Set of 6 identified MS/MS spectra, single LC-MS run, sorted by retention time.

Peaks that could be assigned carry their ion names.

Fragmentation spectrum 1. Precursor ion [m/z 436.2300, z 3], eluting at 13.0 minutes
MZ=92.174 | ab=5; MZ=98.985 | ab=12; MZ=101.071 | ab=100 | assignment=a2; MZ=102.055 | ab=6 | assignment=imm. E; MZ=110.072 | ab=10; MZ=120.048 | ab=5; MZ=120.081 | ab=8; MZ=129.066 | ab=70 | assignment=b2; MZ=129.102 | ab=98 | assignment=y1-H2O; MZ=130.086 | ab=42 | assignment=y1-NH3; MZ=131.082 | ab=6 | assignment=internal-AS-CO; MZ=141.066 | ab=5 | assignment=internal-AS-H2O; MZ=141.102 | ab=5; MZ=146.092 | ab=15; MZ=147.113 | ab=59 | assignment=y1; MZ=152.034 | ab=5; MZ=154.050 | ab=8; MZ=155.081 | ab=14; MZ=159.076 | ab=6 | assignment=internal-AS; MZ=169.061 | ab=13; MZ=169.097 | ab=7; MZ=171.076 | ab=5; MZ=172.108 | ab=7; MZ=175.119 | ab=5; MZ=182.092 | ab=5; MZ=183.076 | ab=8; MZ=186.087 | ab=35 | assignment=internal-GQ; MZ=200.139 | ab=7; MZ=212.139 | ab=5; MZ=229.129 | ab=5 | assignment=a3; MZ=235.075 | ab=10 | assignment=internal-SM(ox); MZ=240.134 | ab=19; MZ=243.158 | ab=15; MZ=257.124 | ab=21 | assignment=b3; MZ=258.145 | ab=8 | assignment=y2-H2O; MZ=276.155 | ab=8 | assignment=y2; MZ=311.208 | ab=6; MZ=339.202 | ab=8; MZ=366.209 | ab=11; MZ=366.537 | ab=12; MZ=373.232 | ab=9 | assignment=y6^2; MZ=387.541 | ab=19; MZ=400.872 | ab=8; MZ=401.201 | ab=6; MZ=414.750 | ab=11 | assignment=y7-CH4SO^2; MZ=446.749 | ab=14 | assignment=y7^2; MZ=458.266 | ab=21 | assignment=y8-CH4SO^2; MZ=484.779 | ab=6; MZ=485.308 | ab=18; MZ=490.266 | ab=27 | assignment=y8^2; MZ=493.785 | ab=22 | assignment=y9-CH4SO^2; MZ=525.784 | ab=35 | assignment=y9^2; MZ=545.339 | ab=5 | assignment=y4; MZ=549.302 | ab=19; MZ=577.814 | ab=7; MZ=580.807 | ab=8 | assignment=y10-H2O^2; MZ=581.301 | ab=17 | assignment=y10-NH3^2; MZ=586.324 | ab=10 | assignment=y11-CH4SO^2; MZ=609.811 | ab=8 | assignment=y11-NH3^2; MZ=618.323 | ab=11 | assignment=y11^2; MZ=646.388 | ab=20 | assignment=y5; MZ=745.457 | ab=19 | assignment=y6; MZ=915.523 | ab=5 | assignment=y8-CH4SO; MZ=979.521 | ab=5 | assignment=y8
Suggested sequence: AGQASM(ox)VTRLEK, probability 99%
Error: -2.2 ppm

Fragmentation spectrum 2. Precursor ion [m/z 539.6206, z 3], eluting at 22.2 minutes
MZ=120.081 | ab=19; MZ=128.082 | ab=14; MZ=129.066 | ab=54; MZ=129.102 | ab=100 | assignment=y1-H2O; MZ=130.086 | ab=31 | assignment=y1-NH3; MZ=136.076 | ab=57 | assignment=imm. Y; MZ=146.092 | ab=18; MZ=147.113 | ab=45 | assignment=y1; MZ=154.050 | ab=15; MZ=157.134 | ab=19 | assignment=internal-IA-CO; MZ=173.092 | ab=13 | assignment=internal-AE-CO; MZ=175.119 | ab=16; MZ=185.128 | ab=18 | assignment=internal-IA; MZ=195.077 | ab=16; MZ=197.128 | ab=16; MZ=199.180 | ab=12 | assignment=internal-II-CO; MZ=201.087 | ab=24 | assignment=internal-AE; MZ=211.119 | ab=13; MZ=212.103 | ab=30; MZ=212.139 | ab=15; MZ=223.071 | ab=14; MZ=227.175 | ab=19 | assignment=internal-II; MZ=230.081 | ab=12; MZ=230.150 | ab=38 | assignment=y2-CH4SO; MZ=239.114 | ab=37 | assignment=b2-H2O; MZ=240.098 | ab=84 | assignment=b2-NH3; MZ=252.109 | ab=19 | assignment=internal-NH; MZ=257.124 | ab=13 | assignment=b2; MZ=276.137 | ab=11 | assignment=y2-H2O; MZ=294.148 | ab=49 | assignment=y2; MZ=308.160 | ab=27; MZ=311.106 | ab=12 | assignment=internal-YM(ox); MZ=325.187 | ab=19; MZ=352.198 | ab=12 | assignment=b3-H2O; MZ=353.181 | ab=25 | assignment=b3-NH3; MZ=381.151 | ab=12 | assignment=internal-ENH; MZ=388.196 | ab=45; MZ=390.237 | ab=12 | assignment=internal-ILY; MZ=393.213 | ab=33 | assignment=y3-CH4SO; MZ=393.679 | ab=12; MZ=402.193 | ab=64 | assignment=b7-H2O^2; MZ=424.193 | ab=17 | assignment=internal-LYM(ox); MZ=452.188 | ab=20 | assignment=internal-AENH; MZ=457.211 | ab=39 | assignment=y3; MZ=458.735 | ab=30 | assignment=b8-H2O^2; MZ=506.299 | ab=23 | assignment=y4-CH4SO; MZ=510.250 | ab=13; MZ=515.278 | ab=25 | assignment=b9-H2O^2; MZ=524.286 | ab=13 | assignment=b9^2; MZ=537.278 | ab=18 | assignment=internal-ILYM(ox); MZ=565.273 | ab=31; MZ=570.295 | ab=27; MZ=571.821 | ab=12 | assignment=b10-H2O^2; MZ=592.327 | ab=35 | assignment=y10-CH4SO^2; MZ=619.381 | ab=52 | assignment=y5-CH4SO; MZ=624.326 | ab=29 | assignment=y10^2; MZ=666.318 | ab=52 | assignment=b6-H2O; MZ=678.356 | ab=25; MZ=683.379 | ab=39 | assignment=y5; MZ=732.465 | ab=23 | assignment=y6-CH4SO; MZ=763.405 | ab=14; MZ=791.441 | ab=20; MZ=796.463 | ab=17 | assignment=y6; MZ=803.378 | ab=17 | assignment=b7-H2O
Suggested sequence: QQIAENHIILYM(ox)K, probability 99%
Error: +0.5 ppm

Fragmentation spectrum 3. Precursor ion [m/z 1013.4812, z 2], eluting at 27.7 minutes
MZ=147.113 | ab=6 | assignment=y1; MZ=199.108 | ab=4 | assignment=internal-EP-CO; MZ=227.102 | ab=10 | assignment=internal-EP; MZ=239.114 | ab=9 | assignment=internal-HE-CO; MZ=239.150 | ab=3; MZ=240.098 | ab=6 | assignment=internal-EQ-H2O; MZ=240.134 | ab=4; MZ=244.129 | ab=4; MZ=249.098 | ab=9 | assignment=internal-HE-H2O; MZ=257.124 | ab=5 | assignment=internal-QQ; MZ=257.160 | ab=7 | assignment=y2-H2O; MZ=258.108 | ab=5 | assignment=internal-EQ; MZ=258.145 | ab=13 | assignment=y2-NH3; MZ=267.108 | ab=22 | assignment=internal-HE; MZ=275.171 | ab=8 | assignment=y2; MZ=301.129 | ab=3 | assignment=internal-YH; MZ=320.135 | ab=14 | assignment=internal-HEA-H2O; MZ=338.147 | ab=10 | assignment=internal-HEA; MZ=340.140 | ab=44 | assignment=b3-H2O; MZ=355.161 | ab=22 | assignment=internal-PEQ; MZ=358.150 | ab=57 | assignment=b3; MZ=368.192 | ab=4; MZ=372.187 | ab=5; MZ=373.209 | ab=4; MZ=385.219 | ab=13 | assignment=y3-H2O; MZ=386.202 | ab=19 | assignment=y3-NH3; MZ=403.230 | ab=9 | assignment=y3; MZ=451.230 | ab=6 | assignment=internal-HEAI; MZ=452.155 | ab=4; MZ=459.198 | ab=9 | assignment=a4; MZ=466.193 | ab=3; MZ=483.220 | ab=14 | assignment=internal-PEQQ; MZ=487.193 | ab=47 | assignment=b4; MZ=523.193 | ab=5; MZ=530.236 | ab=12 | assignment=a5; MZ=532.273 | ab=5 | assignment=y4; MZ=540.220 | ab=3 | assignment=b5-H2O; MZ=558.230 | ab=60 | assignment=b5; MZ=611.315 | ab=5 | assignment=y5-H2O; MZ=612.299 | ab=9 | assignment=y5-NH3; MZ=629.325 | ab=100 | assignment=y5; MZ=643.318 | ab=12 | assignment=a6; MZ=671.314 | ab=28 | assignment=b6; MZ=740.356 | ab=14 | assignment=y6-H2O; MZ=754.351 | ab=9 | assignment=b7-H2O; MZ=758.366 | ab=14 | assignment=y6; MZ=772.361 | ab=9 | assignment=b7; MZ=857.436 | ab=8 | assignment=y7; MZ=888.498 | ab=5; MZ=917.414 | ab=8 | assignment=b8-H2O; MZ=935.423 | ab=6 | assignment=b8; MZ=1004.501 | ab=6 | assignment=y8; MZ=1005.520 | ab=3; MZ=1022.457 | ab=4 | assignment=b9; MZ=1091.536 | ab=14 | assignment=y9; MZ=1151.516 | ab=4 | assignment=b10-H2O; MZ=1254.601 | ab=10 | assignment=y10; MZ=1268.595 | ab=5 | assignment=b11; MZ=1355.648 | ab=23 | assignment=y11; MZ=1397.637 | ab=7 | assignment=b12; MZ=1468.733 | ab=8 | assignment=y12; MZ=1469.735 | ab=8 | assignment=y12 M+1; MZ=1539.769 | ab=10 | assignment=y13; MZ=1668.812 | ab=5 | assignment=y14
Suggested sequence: GYHEAITYSFVEPEQQK, probability 99%
Error: -0.1 ppm

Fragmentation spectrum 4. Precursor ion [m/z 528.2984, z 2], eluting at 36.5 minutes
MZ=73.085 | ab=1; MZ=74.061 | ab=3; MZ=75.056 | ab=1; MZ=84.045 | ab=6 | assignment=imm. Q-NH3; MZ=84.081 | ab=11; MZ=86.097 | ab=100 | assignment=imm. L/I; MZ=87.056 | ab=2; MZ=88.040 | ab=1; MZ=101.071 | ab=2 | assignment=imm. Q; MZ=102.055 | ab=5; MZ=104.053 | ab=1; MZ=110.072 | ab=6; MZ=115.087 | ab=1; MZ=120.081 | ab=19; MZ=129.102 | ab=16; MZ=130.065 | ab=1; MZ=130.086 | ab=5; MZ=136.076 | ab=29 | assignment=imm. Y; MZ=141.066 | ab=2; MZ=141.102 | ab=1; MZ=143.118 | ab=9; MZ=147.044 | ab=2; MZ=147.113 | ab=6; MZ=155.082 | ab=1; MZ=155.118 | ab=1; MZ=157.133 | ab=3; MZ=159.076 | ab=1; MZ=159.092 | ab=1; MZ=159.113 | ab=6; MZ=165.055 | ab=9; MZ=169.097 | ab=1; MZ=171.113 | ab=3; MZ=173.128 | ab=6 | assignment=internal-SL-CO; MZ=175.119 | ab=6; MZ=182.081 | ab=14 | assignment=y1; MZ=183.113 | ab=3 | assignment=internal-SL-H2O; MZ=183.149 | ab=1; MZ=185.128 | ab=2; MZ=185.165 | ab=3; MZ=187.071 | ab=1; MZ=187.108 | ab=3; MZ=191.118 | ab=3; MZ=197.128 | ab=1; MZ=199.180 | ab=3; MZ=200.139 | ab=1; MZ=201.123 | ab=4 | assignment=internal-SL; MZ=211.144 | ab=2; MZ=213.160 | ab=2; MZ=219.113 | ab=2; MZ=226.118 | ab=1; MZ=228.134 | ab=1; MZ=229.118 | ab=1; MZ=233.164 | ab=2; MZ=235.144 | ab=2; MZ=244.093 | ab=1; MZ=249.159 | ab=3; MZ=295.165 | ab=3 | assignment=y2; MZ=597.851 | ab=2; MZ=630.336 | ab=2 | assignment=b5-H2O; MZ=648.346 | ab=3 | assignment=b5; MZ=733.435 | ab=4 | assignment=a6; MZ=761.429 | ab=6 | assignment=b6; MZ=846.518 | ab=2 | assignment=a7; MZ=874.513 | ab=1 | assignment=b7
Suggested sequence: RQLYSLLY, probability 90%
Error: +1.1 ppm

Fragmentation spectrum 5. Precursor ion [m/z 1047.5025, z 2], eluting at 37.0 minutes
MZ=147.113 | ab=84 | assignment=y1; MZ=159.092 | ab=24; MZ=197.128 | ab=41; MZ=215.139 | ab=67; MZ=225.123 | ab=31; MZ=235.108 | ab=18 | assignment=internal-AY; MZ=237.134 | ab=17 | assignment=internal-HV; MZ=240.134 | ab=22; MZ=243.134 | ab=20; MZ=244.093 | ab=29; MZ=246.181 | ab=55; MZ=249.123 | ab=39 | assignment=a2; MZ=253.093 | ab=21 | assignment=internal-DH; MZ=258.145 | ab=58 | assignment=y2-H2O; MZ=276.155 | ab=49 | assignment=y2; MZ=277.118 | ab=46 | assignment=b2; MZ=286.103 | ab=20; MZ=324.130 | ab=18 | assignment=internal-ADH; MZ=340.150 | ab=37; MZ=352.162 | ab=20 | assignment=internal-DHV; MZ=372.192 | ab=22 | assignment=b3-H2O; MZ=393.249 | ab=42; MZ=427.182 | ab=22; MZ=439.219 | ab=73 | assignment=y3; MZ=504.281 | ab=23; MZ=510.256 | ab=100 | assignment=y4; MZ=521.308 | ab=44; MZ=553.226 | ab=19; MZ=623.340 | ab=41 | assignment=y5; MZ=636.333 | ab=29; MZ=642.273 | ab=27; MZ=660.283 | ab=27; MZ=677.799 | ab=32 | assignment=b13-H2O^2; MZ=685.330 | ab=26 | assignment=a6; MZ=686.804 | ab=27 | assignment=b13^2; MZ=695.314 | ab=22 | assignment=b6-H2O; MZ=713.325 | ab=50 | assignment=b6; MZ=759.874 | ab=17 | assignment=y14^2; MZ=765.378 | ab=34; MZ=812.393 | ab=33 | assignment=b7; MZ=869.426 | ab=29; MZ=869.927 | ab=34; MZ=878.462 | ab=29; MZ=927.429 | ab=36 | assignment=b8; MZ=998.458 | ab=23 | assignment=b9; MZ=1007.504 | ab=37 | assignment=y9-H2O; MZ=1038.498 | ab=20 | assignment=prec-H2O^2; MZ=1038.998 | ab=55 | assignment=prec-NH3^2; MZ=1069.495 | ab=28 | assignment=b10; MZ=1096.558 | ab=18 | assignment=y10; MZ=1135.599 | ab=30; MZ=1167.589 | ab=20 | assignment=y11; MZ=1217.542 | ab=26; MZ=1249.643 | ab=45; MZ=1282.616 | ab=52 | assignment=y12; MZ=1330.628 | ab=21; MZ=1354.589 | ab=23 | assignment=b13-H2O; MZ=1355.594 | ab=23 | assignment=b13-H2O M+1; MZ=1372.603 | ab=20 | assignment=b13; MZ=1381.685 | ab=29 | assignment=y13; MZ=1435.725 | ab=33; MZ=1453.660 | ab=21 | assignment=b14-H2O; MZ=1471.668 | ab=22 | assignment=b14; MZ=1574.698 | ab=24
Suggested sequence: EFLADHVDAASDTVIAYEK, probability 99%
Error: -2.3 ppm

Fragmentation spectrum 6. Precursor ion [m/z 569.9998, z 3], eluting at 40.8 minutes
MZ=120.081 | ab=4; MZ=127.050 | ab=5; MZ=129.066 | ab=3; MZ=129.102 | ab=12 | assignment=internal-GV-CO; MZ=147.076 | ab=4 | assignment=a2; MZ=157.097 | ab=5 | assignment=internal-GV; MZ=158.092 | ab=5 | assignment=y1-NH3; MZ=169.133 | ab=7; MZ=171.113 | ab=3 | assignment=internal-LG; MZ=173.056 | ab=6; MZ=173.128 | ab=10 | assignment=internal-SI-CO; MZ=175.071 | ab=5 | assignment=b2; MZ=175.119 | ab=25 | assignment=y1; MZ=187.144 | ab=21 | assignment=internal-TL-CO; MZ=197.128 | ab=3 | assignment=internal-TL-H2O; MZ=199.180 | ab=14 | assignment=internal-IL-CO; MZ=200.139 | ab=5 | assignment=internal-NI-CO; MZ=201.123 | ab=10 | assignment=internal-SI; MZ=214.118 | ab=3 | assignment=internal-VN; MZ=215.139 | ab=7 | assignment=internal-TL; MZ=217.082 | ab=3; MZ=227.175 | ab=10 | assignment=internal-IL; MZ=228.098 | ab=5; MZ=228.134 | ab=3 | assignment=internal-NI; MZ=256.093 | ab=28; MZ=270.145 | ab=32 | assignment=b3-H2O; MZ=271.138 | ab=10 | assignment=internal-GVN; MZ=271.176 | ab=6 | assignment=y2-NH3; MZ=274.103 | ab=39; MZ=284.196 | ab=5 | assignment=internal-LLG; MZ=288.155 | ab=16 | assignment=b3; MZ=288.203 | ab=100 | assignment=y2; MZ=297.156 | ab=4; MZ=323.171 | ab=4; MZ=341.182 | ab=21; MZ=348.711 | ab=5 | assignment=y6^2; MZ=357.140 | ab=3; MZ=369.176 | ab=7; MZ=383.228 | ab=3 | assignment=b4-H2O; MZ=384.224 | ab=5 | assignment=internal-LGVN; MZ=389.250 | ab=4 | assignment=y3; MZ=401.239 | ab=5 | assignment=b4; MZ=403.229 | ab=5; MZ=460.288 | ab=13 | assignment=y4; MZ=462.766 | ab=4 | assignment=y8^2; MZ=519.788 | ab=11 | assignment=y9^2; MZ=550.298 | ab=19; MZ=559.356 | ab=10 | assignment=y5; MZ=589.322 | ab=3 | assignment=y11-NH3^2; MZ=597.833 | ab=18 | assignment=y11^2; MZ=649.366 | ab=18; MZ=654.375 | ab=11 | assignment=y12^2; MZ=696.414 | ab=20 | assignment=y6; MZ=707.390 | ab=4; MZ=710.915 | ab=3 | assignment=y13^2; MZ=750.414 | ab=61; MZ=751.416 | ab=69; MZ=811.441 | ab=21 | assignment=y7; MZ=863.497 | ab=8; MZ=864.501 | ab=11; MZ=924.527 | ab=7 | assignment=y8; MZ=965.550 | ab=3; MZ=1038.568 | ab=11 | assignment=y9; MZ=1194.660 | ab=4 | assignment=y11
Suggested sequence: SSILLGVNIDHVATLR, probability 99%
Error: +5.6 ppm
Further peaks fit a co-eluting peptide: GDTITVFDLR, charge 2, m/z 568.80; its peaks: b2 173.056, b3 274.103, y3 403.229, y4 550.298, y5 649.366, y6 750.414, y7 863.497

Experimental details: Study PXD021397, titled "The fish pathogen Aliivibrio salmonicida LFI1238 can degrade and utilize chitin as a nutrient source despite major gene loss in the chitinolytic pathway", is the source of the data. organism=Aliivibrio salmonicida LFI1238. The study tests whether the fish pathogen Aliivibrio salmonicida LFI1238 can degrade and use chitin despite gene decay in its chitinolytic pathway. Proteomics was done on cultures grown on beta-chitin as the sole carbon source, split into supernatant, cell pellet and substrate-bound fractions, to detect the chitinase and lytic polysaccharide monooxygenases. Recorded for this sample: strain: LFI1238; medium: minimal medium with 1% beta-chitin as sole carbon source; time: mid-exponential phase. Proteins were subjected to digestion with trypsin. The mass spectrometer used was Q Exactive, with HCD as the fragmentation method.